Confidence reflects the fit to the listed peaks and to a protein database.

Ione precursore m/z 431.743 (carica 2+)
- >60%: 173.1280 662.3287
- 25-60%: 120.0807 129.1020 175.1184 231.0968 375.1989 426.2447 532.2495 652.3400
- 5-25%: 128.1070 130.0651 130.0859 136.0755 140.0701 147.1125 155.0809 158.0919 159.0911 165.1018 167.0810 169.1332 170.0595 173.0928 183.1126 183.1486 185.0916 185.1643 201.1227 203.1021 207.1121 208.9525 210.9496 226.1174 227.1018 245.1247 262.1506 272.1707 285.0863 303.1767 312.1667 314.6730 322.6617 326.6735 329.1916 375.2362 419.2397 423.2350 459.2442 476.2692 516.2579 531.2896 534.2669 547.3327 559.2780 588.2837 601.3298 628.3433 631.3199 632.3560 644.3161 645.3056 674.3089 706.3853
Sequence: IPPEPPGR - high, 99%
Bonds covered: 5 of 7 | Protein match: SAP30-binding protein (SAP30BP, Q9UHR5) | Position in protein: 119-126 | Protein's organism: Homo sapiens | Order not fixed by the main ion series: P3-E4, P6-G7
Assigned peaks: 158.09: y1-NH3, 175.12: y1, 183.15: a2, 312.17: y3-NH3, 326.67: y6++, 329.19: y3, 375.20: y7++, 426.24: y4, 652.34: y6

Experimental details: The sample originates from Homo sapiens. Recorded for this sample: strain: Flp-In 293 T-REx; material: cells; genotype: BirA*-GR3KR SUMOylation-deficient glucocorticoid receptor (K277,293,703R), tetracycline-inducible; treatment: dexamethasone; time: 6 h; extract: Strep-Tactin biotin pull-down. Proteins were subjected to digestion with trypsin. Note that the data were acquired on LTQ Orbitrap Elite with HCD fragmentation.